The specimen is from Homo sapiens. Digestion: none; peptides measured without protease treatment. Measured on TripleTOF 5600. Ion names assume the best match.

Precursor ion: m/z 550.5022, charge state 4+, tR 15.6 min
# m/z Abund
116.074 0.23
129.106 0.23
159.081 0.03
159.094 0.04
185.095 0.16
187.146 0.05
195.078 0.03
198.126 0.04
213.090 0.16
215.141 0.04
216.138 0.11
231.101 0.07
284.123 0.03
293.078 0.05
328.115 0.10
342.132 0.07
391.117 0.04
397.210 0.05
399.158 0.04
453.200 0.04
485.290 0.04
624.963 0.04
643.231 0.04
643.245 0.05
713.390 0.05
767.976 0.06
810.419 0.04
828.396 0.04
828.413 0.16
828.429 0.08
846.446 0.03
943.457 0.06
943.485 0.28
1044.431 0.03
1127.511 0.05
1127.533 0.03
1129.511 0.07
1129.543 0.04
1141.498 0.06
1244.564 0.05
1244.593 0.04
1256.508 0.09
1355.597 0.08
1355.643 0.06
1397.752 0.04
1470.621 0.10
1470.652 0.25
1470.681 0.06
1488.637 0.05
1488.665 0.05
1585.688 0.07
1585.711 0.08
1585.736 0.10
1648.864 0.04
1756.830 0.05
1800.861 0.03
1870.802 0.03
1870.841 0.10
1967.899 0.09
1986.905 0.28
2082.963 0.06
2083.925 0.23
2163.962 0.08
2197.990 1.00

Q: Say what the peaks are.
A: 116.074 is y1, 231.101 is y2, 943.485 is y8, 1244.593 is y10, 1488.665 is y12, 1585.711 is y13, 1800.861 is y15, 1986.905 is y17, 213.090 is b2, 328.115 is b3, 399.158 is b4, 1141.498 is b10, 1256.508 is b11, 2083.925 is b18, 1470.652 is y12-H2O, 195.078 is b2-H2O, 185.095 is a2, 284.123 is internal-PDA, 342.132 is internal-PED, 485.290 is internal-ERAK, 643.231 is internal-PEDWD, 159.094 is immonium W

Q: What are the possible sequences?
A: {"DPDASKPEDWDERAKIDDP": "very strong, 99%"}

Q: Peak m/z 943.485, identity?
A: m/z 943.485: y8, the last 8 residues (ERAKIDDP), charge 1+.